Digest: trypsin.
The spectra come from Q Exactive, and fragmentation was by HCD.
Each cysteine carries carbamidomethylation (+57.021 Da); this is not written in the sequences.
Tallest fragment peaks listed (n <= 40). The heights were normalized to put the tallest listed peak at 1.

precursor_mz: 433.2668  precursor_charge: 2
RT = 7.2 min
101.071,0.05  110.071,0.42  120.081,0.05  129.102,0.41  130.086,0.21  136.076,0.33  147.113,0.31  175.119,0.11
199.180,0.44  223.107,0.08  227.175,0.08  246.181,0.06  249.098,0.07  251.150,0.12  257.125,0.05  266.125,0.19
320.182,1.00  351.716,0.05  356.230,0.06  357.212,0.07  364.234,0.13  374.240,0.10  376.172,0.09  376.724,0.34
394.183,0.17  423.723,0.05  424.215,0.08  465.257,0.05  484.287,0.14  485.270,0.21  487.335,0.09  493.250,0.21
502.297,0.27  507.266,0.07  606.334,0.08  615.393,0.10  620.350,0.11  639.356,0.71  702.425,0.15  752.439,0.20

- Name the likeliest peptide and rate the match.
  ILHQQVK
Probability: 0.99
Next best: -

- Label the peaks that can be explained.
  147.113: y1; 246.181: y2; 374.240: y3; 502.297: y4; 639.356: y5; 320.182: y5++; 752.439: y6; 376.724: y6++; 227.175: b2; 364.234: b3; 620.350: b5; 129.102: y1-H2O; 130.086: y1-NH3; 356.230: y3-H2O; 357.212: y3-NH3; 484.287: y4-H2O; 485.270: y4-NH3; 199.180: a2; 251.150: int. LH; 257.125: int. QQ; 266.125: int. HQ; 394.183: int. HQQ; 493.250: int. HQQV; 507.266: int. LHQQ; 101.071: Imm-Q; 110.071: Imm-H